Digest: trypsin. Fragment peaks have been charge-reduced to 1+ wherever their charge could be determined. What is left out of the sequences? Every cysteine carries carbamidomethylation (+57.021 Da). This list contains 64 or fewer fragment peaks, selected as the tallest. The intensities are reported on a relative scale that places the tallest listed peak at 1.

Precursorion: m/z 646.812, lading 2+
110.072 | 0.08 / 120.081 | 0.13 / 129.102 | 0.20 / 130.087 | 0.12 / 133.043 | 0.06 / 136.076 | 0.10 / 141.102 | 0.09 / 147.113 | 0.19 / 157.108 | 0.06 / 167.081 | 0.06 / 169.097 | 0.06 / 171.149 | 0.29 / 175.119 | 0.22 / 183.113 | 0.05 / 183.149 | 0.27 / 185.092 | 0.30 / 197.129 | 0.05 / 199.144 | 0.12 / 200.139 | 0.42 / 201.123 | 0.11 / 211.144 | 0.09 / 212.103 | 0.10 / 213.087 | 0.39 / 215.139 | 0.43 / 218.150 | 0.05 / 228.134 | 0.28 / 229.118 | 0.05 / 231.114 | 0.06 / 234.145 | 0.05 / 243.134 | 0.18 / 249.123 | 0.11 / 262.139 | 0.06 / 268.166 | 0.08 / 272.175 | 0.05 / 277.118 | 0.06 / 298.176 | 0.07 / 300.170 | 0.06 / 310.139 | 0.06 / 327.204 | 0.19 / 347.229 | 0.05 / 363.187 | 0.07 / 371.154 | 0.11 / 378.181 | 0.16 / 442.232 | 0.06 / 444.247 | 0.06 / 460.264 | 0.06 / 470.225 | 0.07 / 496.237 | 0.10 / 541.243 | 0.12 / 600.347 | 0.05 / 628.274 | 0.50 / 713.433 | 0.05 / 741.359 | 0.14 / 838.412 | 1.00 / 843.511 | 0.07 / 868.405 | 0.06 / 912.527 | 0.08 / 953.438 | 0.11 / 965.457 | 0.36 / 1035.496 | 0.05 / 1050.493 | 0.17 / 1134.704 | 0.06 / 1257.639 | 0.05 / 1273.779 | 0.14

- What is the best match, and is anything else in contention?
  1) IEPDPISYCAK (prob. 0.99)

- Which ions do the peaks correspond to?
    147.113 y1
  218.150 y2
  378.181 y3
  541.243 y4
  628.274 y5
  741.359 y6
  838.412 y7
  953.438 y8
  1050.493 y9
  243.134 b2
  129.102 y1-H2O
  130.087 y1-NH3
  200.139 y2-H2O
  201.123 y2-NH3
  215.139 a2
  298.176 int(PIS)
  310.139 int(PDP)
  133.043 imm C(cam)
  136.076 imm Y

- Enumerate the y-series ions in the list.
  y1, y2, y3, y4, y5, y6, y7, y8 and y9.

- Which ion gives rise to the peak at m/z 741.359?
  The annotation at m/z 741.359 is y6, which stands for the last 6 residues (ISYCAK), charge 1+.